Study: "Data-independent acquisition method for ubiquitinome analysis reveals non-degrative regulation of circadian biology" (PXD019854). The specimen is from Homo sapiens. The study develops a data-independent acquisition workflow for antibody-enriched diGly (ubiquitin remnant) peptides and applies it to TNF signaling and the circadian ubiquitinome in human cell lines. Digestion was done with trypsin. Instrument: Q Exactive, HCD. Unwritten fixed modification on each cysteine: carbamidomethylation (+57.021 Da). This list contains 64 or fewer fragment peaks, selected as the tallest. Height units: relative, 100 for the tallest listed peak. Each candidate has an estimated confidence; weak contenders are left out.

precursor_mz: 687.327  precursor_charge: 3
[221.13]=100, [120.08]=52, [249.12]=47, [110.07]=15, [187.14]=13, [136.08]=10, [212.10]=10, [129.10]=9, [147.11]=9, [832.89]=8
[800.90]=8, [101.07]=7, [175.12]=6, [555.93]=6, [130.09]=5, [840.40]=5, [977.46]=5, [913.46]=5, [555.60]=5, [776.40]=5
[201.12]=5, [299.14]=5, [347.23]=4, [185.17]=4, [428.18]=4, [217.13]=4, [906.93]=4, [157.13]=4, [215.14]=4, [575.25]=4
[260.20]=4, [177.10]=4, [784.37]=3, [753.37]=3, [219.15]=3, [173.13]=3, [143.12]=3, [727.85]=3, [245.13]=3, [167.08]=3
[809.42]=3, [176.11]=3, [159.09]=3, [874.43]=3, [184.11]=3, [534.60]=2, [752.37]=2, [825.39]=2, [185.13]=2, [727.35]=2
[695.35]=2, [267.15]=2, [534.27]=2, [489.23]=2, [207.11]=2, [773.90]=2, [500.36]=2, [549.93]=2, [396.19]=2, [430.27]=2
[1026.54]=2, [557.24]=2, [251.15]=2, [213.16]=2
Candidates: {"TFFPNSEFLHSCVM(ox)SLK": 0.99}
Theoretical neutral mass: 2058.9543 Da
Protein: BRCA1-A complex subunit Abraxas 1 (ABRAXAS1, Q6UWZ7)
Observed mass: 2058.959 Da
Residues the ladder does not order: T1-F2, S6-L9, C12-M14
Peak identities: 110.07 Imm-H | 120.08 Imm-F | 129.10 y1-18 | 130.09 y1-17 | 147.11 y1 | 173.13 int(SL-28) | 184.11 int(PN-28) | 201.12 int(SL) | 212.10 int(PN) | 217.13 int(FP-28) | 221.13 a2 | 245.13 int(FP) | 249.12 b2 | 251.15 int(LH) | 260.20 y2 | 299.14 int(PNS) | 347.23 y3 | 396.19 b3 | 428.18 int(PNSE) | 430.27 y4-64 | 489.23 y8^2 | 555.60 y14^3 | 555.93 y14^3 iso1 | 575.25 int(PNSEF) | 695.35 y12-64^2 | 727.35 y12^2 | 727.85 y12^2 iso1 | 752.37 y13-64^2 | 753.37 y6 | 776.40 y7-64 | 784.37 y13^2 | 800.90 y14-64^2 | 832.89 y14^2 | 840.40 y7 | 913.46 y8-64 | 977.46 y8 | 1026.54 y9-64